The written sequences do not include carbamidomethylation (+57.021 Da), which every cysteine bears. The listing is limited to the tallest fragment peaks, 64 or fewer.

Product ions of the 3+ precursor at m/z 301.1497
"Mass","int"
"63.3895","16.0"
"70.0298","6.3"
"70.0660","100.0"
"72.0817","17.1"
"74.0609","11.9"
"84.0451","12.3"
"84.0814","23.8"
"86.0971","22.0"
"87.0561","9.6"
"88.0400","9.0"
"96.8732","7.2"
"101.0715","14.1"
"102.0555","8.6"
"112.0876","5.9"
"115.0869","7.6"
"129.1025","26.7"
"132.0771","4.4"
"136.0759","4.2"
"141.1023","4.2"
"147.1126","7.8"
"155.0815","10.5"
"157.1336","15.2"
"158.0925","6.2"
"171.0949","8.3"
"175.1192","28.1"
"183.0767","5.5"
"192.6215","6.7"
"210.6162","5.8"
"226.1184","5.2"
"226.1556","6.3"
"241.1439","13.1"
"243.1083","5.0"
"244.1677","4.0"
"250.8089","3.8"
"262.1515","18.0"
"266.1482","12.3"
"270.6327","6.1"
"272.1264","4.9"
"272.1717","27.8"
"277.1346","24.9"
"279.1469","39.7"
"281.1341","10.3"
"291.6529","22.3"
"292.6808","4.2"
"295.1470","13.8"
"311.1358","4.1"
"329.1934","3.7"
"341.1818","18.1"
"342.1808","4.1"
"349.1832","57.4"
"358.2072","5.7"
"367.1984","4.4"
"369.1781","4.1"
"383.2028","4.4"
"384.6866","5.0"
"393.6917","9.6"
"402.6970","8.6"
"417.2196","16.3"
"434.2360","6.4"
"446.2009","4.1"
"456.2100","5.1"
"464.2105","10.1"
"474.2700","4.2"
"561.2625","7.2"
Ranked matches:
1. PKDPDSSR (prob. 0.99)
Modifications: none; Share of listed intensity explained: 48%; Backbone bonds with an ion: 7 of 7; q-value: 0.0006; Precursor neutral mass: 900.427 Da; Termini: one end was not made by the enzyme
Marked peaks:
70.0660 → immonium P
349.1832 → y3
175.1192 → y1
277.1346 → b5^2
84.0814 → immonium K-17
341.1818 → b3
262.1515 → y2
295.1470 → precursor-18^3
281.1341 → y5^2
464.2105 → y4
393.6917 → y7-18^2
88.0400 → immonium D
402.6970 → y7^2
171.0949 → b3^2
561.2625 → y5
226.1556 → b2
158.0925 → y1-17
112.0876 → immonium R-17
210.6162 → b4-18^2
456.2100 → int. KDPD
272.1264 → y5-18^2
446.2009 → y4-18

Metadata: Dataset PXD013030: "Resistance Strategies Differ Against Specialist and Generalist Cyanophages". The sample: organism: Synechococcus; treatment: cyanophage infection. Digestion of the proteins employed trypsin. Fragmentation: HCD; instrument: Q Exactive.